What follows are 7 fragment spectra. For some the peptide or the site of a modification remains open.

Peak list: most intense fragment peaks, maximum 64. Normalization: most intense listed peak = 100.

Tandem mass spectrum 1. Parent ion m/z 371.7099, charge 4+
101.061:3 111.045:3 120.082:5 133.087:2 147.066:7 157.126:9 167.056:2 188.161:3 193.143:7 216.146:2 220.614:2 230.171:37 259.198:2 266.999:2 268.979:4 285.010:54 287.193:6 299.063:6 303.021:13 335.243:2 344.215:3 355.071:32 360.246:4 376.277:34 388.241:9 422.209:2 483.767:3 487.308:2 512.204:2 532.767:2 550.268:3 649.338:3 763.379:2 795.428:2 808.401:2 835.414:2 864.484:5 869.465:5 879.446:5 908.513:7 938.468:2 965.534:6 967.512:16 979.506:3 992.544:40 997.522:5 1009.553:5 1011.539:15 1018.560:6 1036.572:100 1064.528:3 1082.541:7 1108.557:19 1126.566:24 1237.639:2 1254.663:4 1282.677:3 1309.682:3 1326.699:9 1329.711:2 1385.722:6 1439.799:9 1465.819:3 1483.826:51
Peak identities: 376.277 y(1) | 869.465 y(6) | 997.522 y(7) | 287.193 b(1) | 388.241 b(2) | 487.308 b(3) | 1108.557 b(9) | 979.506 y(7)-H2O | 259.198 a(1) | 360.246 a(2) | 1483.826 prec | 230.171 tag ion
Top candidate: [TMT6plex]-GTVQAVLGDK[TMT6plex] with a calcium ion in place of two protons (+37.947 Da) (unlocalised)
Confidence: speculative, 30%

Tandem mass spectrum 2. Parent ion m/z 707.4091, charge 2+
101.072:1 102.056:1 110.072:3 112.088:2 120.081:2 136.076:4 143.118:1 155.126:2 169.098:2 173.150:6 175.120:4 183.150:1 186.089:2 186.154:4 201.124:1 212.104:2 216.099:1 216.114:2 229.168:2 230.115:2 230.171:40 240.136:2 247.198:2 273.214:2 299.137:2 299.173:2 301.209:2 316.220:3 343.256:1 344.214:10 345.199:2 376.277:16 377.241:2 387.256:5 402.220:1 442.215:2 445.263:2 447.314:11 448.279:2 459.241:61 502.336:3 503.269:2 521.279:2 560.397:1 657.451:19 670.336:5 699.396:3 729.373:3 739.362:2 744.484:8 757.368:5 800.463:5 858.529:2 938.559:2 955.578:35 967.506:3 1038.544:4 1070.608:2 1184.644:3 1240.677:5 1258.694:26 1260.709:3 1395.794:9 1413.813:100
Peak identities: 376.277 y(1) | 447.314 y(2) | 560.397 y(3) | 657.451 y(4) | 744.484 y(5) | 858.529 y(6) | 955.578 y(7) | 1070.608 y(8) | 344.214 b(1) | 459.241 b(2) | 670.336 b(4) | 757.368 b(5) | 967.506 b(7) | 1038.544 b(8) | 938.559 y(7)-NH3 | 442.215 b(2)-NH3 | 739.362 b(5)-H2O | 316.220 a(1) | 729.373 a(5) | 1413.813 prec | 212.104 int PN | 299.137 int PNS | 230.171 tag ion
Top candidate: [TMT6plex]-NDPNSPLAK[TMT6plex]
Confidence: firm, 99%

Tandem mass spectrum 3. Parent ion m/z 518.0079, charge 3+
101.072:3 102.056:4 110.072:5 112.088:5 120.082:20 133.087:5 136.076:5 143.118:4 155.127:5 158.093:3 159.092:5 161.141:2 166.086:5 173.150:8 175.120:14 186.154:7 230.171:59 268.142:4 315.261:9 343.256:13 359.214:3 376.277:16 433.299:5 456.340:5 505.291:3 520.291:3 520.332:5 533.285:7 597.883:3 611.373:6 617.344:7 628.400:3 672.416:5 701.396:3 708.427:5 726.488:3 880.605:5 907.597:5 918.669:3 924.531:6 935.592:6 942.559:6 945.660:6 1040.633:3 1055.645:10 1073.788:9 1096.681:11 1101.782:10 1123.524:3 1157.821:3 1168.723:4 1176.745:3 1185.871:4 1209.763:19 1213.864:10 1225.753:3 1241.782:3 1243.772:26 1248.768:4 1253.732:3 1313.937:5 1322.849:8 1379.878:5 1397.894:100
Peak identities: 376.277 y(1) | 880.605 y(3) | 1096.681 y(5) | 1209.763 y(6) | 343.256 b(1) | 456.340 b(2) | 672.416 b(4) | 1176.745 b(6) | 315.261 a(1) | 102.056 imm(E) | 120.082 imm(F) | 230.171 tag ion
Top candidate: [TMT6plex]-IISEFK[TMT6plex]K[TMT6plex]
Confidence: good, 90%

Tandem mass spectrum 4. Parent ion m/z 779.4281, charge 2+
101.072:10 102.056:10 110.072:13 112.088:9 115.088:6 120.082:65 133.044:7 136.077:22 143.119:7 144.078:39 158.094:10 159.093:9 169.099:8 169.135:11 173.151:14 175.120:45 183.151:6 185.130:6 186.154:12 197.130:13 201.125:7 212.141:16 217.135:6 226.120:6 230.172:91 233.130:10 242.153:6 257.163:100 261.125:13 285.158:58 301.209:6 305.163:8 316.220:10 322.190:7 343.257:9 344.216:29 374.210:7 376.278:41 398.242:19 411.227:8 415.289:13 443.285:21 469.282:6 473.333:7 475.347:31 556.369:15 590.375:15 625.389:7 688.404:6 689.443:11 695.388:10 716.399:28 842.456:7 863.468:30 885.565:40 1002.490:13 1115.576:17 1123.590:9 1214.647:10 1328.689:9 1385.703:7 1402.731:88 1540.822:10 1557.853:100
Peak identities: 175.120 y(1) | 322.190 y(2) | 695.388 y(5) | 842.456 y(6) | 1002.490 y(7) | 1115.576 y(8) | 1214.647 y(9) | 344.216 b(1) | 443.285 b(2) | 556.369 b(3) | 716.399 b(4) | 863.468 b(5) | 1123.590 b(7) | 158.094 y(1)-NH3 | 305.163 y(2)-NH3 | 316.220 a(1) | 415.289 a(2) | 688.404 a(4) | 1557.853 prec | 374.210 int PYI | 112.088 imm(R-NH3) | 120.082 imm(F) | 133.044 imm(C(cam)) | 136.077 imm(Y) | 230.172 tag ion
Top candidate: [TMT6plex]-NVLC[Carbamidomethyl]FPYIFR
Confidence: firm, 99%

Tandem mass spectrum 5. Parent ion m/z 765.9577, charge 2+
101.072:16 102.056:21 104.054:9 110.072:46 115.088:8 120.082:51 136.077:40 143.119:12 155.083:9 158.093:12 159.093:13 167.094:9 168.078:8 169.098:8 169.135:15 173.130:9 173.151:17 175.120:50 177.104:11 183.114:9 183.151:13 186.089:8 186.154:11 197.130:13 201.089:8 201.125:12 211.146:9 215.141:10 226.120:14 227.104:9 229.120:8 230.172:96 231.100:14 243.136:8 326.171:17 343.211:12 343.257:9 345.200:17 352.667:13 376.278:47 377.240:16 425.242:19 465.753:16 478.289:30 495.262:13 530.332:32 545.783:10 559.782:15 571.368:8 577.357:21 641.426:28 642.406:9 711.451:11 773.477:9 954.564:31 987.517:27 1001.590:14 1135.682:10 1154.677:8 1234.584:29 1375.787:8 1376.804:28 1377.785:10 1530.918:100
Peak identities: 175.120 y(1) | 530.332 y(4) | 954.564 y(8) | 1154.677 y(10) | 377.240 b(1) | 478.289 b(2) | 577.357 b(3) | 773.477 b(5) | 1001.590 b(7) | 158.093 y(1)-NH3 | 1530.918 prec | 425.242 int PVLD | 102.056 imm(E) | 120.082 imm(F) | 230.172 tag ion
Top candidate: [TMT6plex]-FTVPVLDLIER
Confidence: firm, 99%

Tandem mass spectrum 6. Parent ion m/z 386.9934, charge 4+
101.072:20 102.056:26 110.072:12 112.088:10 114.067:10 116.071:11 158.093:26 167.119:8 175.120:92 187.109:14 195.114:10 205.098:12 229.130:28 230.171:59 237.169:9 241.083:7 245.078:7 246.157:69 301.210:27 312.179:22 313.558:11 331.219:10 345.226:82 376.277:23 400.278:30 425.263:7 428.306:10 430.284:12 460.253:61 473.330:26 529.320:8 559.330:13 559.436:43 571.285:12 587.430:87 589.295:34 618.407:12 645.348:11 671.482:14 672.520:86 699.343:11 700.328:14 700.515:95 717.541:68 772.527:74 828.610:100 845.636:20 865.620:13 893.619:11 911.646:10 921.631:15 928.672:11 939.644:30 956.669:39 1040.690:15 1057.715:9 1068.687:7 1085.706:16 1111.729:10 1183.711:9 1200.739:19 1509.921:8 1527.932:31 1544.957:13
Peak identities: 175.120 y(1) | 246.157 y(2) | 345.226 y(3) | 460.253 y(4) | 589.295 y(5) | 828.610 b(3) | 956.669 b(4) | 1085.706 b(5) | 1200.739 b(6) | 158.093 y(1)-NH3 | 229.130 y(2)-NH3 | 571.285 y(5)-H2O | 699.343 y(6)-H2O | 700.328 y(6)-NH3 | 939.644 b(4)-NH3 | 1068.687 b(5)-NH3 | 1183.711 b(6)-NH3 | 928.672 a(4) | 1057.715 a(5) | 1544.957 prec | 101.072 imm(Q) | 102.056 imm(E) | 112.088 imm(R-NH3) | 230.171 tag ion
Top candidate: K[TMT6plex]LK[TMT6plex]QEDVAR
Confidence: tentative, 55%
Not ruled out: [TMT6plex]-KLK[TMT6plex]QEDVAR (tentative, 40%)
Too few site-determining ions to place the modification firmly.

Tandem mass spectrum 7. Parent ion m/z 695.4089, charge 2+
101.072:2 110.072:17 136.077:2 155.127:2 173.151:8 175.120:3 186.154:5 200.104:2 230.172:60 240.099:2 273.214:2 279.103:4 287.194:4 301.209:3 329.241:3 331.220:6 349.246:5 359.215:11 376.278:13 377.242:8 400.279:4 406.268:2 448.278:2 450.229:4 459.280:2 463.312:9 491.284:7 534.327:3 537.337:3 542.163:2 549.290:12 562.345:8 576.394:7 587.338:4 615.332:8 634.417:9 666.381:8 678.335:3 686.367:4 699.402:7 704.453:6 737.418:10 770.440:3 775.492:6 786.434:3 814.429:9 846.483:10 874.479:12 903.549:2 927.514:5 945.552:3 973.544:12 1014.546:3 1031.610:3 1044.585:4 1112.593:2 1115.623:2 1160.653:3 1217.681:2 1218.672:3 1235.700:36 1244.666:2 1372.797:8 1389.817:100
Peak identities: 376.278 y(1) | 463.312 y(2) | 576.394 y(3) | 704.453 y(4) | 775.492 y(5) | 903.549 y(6) | 1031.610 y(7) | 359.215 b(1) | 615.332 b(3) | 686.367 b(4) | 814.429 b(5) | 927.514 b(6) | 1014.546 b(7) | 331.220 a(1) | 459.280 a(2) | 587.338 a(3) | 786.434 a(5) | 1389.817 prec | 101.072 imm(Q) | 230.172 tag ion
Top candidate: [TMT6plex]-EQQAQLSK[TMT6plex]
Confidence: firm, 99%

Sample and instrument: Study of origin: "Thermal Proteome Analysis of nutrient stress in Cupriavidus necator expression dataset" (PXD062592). Source organism: Cupriavidus necator H16. The proteins were cleaved with trypsin. MS used: Q Exactive. Fragment peaks have been charge-reduced to 1+ wherever their charge could be determined.